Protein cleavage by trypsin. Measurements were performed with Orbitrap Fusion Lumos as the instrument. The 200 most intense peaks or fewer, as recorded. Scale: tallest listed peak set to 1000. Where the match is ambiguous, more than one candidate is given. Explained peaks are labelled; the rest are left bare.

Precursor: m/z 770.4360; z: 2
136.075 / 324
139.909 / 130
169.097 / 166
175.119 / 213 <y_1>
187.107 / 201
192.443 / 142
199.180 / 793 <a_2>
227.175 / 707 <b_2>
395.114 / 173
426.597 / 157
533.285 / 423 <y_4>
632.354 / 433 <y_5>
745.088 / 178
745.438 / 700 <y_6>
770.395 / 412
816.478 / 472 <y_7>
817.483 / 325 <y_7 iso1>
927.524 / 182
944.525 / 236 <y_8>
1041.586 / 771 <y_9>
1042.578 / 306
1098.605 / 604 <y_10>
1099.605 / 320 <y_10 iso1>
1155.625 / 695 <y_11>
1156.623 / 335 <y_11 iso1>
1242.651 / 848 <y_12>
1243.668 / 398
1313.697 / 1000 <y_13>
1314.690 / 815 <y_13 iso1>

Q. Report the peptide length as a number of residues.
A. 15 residues.

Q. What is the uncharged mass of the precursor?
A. 1538.857 Da. Working: subtract the proton mass 1.00728 from the m/z, then multiply by 2.

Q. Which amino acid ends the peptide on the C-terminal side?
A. R, arginine.

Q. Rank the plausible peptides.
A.
1. ILASGGPQALVNIMR - near certain, 99%

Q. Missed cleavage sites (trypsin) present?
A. Missed sites: 0.

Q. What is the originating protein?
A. Catenin beta-1 (CTNNB1, P35222), residues 315 to 329.

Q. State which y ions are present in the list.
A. y1, y4, y5, y6, y7, y8, y9, y10, y11, y12 and y13.

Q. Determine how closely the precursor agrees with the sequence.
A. Since the calculated m/z is 770.4374, the error works out to -1.8 ppm.